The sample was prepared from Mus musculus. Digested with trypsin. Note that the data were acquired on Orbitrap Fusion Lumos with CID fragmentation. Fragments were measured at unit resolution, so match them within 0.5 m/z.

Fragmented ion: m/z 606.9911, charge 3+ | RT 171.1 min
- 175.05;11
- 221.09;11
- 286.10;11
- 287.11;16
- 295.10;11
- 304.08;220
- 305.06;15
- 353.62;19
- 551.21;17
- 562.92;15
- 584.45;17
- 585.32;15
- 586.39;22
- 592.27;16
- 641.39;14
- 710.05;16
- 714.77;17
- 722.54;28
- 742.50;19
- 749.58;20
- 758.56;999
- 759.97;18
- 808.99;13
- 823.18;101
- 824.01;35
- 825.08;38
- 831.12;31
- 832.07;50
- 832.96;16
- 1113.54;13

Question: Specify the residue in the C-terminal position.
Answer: That is arginine (R).

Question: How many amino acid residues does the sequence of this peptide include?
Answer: Residue count: 14.

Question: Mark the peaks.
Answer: 304.08 -> y2, 722.54 -> y12-H2O^2, 758.56 -> b12^2, 823.18 -> b13^2

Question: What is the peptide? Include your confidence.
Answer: [TMT6plex]-AGLLGTLEEMRDER
Confidence: firm, 99%